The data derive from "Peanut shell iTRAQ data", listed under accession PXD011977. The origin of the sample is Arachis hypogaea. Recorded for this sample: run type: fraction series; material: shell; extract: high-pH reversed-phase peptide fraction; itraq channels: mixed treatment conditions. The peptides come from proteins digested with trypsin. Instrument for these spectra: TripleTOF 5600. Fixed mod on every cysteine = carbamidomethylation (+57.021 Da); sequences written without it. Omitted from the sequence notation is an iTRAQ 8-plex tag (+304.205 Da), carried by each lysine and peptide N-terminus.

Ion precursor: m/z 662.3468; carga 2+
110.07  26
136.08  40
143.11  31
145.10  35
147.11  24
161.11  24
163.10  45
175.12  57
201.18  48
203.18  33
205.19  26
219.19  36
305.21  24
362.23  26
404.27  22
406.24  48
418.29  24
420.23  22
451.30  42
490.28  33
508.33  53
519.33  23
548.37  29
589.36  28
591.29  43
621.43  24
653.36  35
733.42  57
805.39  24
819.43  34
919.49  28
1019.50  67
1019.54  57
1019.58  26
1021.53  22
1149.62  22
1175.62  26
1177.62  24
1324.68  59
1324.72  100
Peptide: TLVDMAVDR (0.90)
Chemical formula: C49[13C]7H98N15[15N]O18S | Precursor error: -28.7 ppm | Backbone bonds with an ion: 3 of 8 | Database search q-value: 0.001 | Residues whose order the peaks leave open: T1-L2, V3-D4, M5-D8
Identified fragments:
110.07  26 ?
136.08  40 ?
143.11  31 ?
145.10  35 ?
147.11  24 ?
161.11  24 ?
163.10  45 ?
175.12  57 y1
201.18  48 ?
203.18  33 ?
205.19  26 ?
219.19  36 ?
305.21  24 tag ion
362.23  26 ?
404.27  22 ?
406.24  48 ?
418.29  24 ?
420.23  22 ?
451.30  42 ?
490.28  33 ?
508.33  53 ?
519.33  23 b2
548.37  29 ?
589.36  28 ?
591.29  43 y5
621.43  24 ?
653.36  35 prec-H2O++
733.42  57 b4
805.39  24 y7
819.43  34 ?
919.49  28 ?
1019.50  67 ?
1019.54  57 ?
1019.58  26 ?
1021.53  22 ?
1149.62  22 b8
1175.62  26 ?
1177.62  24 ?
1324.68  59 ?
1324.72  100 ?